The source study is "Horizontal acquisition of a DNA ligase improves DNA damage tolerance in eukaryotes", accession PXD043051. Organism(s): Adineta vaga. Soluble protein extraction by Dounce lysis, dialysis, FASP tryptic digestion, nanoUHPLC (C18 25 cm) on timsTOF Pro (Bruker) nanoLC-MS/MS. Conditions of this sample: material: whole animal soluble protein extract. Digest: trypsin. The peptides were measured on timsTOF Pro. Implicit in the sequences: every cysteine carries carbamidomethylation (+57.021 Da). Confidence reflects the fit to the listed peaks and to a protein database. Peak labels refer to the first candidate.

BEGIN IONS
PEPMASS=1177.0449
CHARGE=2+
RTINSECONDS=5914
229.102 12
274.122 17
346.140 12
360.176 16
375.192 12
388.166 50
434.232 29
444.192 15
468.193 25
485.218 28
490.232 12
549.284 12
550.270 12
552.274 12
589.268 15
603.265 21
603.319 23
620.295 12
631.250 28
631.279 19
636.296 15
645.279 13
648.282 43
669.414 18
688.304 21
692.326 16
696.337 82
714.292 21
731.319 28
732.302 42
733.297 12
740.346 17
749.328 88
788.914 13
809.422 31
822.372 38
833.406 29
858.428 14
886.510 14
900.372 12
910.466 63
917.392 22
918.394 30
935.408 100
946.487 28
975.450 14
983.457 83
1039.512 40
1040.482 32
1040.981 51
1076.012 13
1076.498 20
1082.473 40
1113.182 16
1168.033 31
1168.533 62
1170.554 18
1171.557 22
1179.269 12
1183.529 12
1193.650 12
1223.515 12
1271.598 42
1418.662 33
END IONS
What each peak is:
mz,ion
935.408,b8
749.328,b7
983.457,y15++
696.337,y5
910.466,y7
1168.533,prec-NH3++
1040.981,y16++ 13C
388.166,b4
648.282,b6
1271.598,y10
732.302,b7-NH3
1082.473,b9
1039.512,y8
1418.662,y11
1040.482,y16++
1168.033,prec-H2O++
809.422,y6
918.394,b8-NH3
485.218,b5
631.250,b6-NH3
731.319,b7-H2O
468.193,b5-NH3
1171.557,y9 13C
917.392,b8-H2O
1170.554,y9
274.122,b3
636.296,y10++
1076.012,y17++
1183.529,b10
Best match: MAANPYTWFTMETLFDTWK
Conf.: 99%
Mods: none; Elemental formula: C111H153N23O30S2; Calculated mass: 2352.0595 Da; Mass error: +6.7 ppm; Explained intensity: 66%; Cleavages seen: 13 of 18; Stretches of unproven order: M1-A2, F15-K19